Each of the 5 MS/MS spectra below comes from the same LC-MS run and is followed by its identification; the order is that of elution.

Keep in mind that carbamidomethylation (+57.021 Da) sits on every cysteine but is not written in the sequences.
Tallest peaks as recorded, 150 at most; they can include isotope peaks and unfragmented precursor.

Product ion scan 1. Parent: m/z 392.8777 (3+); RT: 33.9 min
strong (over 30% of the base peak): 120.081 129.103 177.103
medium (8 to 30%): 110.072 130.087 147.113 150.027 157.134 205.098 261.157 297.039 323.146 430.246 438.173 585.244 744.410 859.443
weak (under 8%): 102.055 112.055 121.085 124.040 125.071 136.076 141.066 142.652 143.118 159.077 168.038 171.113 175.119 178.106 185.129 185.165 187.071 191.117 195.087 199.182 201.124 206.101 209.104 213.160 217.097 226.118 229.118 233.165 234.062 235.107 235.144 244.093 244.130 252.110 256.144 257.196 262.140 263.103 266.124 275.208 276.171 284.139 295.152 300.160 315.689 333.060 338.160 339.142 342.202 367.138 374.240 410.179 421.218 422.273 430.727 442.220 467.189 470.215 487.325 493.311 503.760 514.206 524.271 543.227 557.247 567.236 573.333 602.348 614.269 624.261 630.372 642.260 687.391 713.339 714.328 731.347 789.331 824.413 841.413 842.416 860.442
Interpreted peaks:
y1 +K: 147.113
y2 +K: 275.208
y3 +F: 422.273
y4 +A: 493.311
y5 +H: 630.372
y5++: 315.689
y6 +G: 687.391
y7 +G: 744.410
y8 +D: 859.443
y9++ +F: 503.760
b2 +LG: 171.113
y1-H2O: 129.103
y1-NH3: 130.087
y2-H2O: 257.196
y8-H2O++: 421.218
a2: 143.118
GGH internal: 252.110
GHA internal: 266.124
GGHA internal: 323.146
DGGH internal: 367.138
Imm-H: 110.072
Imm-F: 120.081
Imm-F isotope: 121.085
y8 isotope: 860.442
Leading candidate: LGFDGGHAFKK
Certainty: confident
PTMs: none; Formula: C55H81N15O14; Mass error: +2.1 ppm; Backbone bonds with an ion: 9 of 10; Observed mass: 1175.611 Da; Residues whose order the peaks leave open: L1-G2

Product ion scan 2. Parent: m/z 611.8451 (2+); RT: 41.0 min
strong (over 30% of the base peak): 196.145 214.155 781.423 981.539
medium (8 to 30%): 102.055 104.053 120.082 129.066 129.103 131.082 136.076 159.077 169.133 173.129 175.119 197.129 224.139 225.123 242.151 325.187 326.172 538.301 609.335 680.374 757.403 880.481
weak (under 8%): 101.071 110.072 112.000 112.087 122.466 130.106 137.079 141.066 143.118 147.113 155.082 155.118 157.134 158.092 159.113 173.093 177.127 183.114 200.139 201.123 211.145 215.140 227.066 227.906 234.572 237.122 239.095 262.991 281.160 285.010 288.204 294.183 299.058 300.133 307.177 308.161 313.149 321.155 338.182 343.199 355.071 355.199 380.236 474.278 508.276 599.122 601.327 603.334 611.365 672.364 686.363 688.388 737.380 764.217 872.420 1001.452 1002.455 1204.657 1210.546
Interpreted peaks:
y1 +R: 175.119
y2 +Y: 338.182
y4 +SL: 538.301
y5 +A: 609.335
y6 +A: 680.374
y7 +T: 781.423
y9 +TV: 981.539
b2 +QI: 242.151
b3 +T: 343.199
y1-NH3: 158.092
y2-NH3: 321.155
b2-H2O: 224.139
b2-NH3: 225.123
b3-H2O: 325.187
b3-NH3: 326.172
a1: 101.071
a2: 214.155
p-NH3++: 603.334
AS-CO internal: 131.082
AS-H2O internal: 141.066
TA-H2O internal: 155.082
AS internal: 159.077
TA internal: 173.093
TV-CO internal: 173.129
TV-H2O internal: 183.114
IT-H2O internal: 197.129
TV internal: 201.123
IT internal: 215.140
Imm-R-NH3: 112.087
Imm-Y: 136.076
Imm-Y isotope: 137.079
Leading candidate: QITVTAASLYR
Certainty: confident
PTMs: none; Formula: C54H91N15O17; Mass error: +3.2 ppm; Backbone bonds with an ion: 8 of 10; Observed mass: 1221.676 Da; Residues whose order the peaks leave open: Q1-I2, S8-L9

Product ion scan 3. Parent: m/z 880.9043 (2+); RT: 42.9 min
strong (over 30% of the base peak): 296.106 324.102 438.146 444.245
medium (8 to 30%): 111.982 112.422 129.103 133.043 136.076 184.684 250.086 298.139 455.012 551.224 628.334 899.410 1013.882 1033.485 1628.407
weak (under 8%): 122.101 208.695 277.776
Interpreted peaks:
y4: 444.245
b2 +CY: 324.102
b3 +N: 438.146
b4 +L: 551.224
y1-H2O: 129.103
y6-CH4SO: 628.334
a1: 133.043
a2: 296.106
PAE internal: 298.139
Imm-Y: 136.076
Leading candidate: CYNLIAGYNTM[Oxidation]PAEK
Certainty: probable
PTMs: oxidation on M11; Formula: C76H117N19O25S2; Mass error: +1.8 ppm; Backbone bonds with an ion: 4 of 14; Observed mass: 1759.794 Da; Residues whose order the peaks leave open: C1-Y2, I5-M11, P12-K15

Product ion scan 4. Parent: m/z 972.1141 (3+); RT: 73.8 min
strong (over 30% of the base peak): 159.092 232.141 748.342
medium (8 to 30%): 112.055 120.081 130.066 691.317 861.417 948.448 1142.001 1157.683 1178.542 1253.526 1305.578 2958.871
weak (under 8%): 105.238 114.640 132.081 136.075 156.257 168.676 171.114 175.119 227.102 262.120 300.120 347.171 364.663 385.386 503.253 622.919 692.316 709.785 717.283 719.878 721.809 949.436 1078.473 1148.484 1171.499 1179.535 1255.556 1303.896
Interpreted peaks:
y1 +R: 175.119
y2 +G: 232.141
y3 +D: 347.171
y5 +GV: 503.253
y7 +GM: 691.317
y8 +G: 748.342
y9 +I: 861.417
y10 +S: 948.448
y12 +TE: 1178.542
b11: 1253.526
b6-NH3: 717.283
a2: 171.114
PE internal: 227.102
Imm-F: 120.081
Imm-Y: 136.075
Imm-W: 159.092
y7 isotope: 692.316
y12 isotope: 1179.535
Leading candidate: TPEYNELFSGDPTWVTESIGGMGVDGR
Certainty: probable
PTMs: none; Formula: C127H188N32O45S; Mass error: +2.7 ppm; Backbone bonds with an ion: 10 of 26; Observed mass: 2913.320 Da; Residues whose order the peaks leave open: T1-D11, P12-V15, T16-E17, G21-M22, G23-V24

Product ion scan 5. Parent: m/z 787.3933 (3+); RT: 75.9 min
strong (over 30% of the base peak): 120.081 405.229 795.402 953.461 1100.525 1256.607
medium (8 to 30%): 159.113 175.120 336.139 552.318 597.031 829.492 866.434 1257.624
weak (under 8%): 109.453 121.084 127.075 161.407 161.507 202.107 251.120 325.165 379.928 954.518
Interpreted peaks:
y1 +R: 175.120
y4 +YLT: 552.318
y6 +NE: 795.402
y7 +A: 866.434
y8 +S: 953.461
y9 +F: 1100.525
y11 +GV: 1256.607
b3 +FMG: 336.139
a2: 251.120
Imm-F: 120.081
Imm-F isotope: 121.084
Leading candidate: FMGIEGENLIGVFSANEYLTR
Certainty: probable
PTMs: none; Formula: C106H162N26O33S; Mass error: +2.6 ppm; Backbone bonds with an ion: 8 of 20; Observed mass: 2359.158 Da; Residues whose order the peaks leave open: F1-G3, I4-I10, G11-V12, N16-E17, Y18-T20

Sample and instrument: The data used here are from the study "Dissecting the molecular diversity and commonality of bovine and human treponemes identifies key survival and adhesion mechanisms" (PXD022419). Conditions of this sample: organism: Treponema pedis; material: cell pellet. Protein digestion was performed with trypsin. Mass spectrometer used: Q Exactive.